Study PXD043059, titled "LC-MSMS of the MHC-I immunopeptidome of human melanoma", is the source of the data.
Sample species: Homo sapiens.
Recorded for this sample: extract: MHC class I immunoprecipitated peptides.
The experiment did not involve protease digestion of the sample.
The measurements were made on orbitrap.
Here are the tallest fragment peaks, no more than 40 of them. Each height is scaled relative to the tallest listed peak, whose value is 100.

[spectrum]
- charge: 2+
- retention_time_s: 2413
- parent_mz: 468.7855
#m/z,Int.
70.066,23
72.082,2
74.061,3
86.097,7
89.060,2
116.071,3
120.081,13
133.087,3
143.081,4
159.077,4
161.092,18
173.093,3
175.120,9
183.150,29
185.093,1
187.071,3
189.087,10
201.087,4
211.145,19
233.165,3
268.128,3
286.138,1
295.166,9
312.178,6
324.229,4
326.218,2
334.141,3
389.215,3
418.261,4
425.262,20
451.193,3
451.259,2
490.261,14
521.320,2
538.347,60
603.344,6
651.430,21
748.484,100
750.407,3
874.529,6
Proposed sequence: TSPIIIHR
Estimated confidence: 0.99
Mods: none
Chemical formula: C42H73N13O11
Mass error: +1.3 ppm
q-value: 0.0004
Protein match: Origin recognition complex subunit 3 (ORC3, Q9UBD5)
Neutral mass: 935.556 Da
Fragment annotation:
mz,ion
748.484,y6
538.347,y4
183.150,int(PI-CO)
70.066,immonium P
651.430,y5
425.262,y3
211.145,int(PI)
161.092,a2
189.087,b2
175.120,y1
86.097,immonium L/I
312.178,y2
418.261,y7(2+)
324.229,int(PII)
74.061,a1
268.128,b3-H2O
326.218,y5(2+)
521.320,y4-NH3
185.093,int(SP)
286.138,b3